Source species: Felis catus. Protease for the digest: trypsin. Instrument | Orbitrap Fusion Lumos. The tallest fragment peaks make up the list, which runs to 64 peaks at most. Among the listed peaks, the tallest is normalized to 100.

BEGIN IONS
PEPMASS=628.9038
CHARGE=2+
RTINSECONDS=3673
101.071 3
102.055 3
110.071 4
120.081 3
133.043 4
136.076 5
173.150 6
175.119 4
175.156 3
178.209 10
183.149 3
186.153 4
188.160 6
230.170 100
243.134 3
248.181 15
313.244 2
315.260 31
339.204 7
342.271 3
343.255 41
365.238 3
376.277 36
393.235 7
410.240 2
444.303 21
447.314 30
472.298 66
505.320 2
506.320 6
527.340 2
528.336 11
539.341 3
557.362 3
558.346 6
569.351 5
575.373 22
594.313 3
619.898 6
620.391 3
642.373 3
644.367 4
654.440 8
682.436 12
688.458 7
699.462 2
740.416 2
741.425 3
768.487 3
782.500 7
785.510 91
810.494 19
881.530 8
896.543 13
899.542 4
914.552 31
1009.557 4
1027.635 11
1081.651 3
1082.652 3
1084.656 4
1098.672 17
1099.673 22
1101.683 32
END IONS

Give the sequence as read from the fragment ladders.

Precursor m/z 628.9038, charge 2+, neutral mass 1255.793 Da.

The y series goes from the C-terminus, and its starting value is water plus a proton (19.018):
y1 376.277: +357.259 = K(+229.16)
y2 447.314: +71.037 = A
y3 575.373: +128.059 = Q
y4 688.458: +113.085 = L/I
y5 785.510: +97.052 = P
y6 914.552: +129.042 = E
Difference between MH+ and the last y ion: 342.25 = L/I with the terminal +229.16

b ions read from the N-terminal end; the starting point is a proton (1.007):
b1 343.255: +342.248 = L/I with the terminal +229.16
b2 472.298: +129.043 = E
b3 569.351: +97.053 = P
b4 682.436: +113.085 = L/I
b5 810.494: +128.058 = Q
b6 881.530: +71.036 = A
Spacing between the final b ion and MH+ minus water: 357.26 = K(+229.16)

Calculated mass 1255.791 Da; matched peptide [TMT6plex]-IEPLQAK[TMT6plex]. These steps cannot tell L from I.

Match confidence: almost certain
Peak annotations: 101.07 -> Q immonium | 102.06 -> E immonium | 230.17 -> whole tag | 315.26 -> a1 | 339.20 -> internal PLQ | 343.26 -> b1 | 376.28 -> y1 | 410.24 -> internal PLQA | 444.30 -> a2 | 447.31 -> y2 | 472.30 -> b2 | 557.36 -> y3-H2O | 558.35 -> y3-NH3 | 569.35 -> b3 | 575.37 -> y3 | 619.90 -> p-H2O 2+ | 620.39 -> p-NH3 2+ | 654.44 -> a4 | 682.44 -> b4 | 688.46 -> y4 | 768.49 -> y5-NH3 | 782.50 -> a5 | 785.51 -> y5 | 810.49 -> b5 | 881.53 -> b6 | 896.54 -> y6-H2O | 914.55 -> y6